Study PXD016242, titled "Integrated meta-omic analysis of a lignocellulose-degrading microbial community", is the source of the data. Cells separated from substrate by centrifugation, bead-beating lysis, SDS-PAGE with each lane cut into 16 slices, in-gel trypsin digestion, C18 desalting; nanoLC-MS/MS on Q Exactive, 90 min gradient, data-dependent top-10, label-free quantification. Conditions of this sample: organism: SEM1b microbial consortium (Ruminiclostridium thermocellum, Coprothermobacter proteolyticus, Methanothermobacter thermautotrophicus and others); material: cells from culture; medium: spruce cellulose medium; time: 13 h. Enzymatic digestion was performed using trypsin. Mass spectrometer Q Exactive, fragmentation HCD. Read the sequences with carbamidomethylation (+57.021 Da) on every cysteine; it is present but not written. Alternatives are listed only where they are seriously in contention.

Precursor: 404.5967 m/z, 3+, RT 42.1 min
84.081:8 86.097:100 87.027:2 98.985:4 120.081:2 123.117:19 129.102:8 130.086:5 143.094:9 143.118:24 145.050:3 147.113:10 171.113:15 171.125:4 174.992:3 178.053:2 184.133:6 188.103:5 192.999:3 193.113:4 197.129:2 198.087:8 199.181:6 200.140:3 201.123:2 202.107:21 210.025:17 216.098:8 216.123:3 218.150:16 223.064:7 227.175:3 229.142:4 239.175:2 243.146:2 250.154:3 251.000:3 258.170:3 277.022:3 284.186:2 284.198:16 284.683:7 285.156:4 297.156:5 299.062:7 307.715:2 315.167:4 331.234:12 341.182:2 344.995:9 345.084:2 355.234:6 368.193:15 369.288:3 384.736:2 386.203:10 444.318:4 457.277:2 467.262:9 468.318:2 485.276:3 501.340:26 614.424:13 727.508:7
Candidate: AVNTVLIGLLAK (prob. 0.99)
PTMs: none | Calculated monoisotopic mass: 1210.7649 Da | Cleavages seen: 10 of 11 | Protein match: Indolepyruvate ferredoxin oxidoreductase subunit beta (Cthe_0614, A3DD20) | Position in protein: 144-155 | Organism: Acetivibrio thermocellus | Neutral mass: 1210.768 Da | Stretches of unproven order: A1-V2
Peak labels: y1 (147.113) | y2 (218.150) | y3 (331.234) | y4 (444.318) | y5 (501.340) | y6 (614.424) | y6++ (307.715) | y7 (727.508) | b2 (171.113) | b3 (285.156) | b4 (386.203) | b5 (485.276) | y1-H2O (129.102) | y1-NH3 (130.086) | y2-H2O (200.140) | y2-NH3 (201.123) | b4-H2O (368.193) | b5-H2O (467.262) | a2 (143.118) | a5 (457.277) | NT-CO internal (188.103) | NT-H2O internal (198.087) | LI-CO internal (199.181) | NT internal (216.098) | LI internal (227.175) | LIG internal (284.198) | VNT-H2O internal (297.156) | VNT internal (315.167) | GLLA internal (355.234) | immonium K-NH3 (84.081) | immonium L/I (86.097)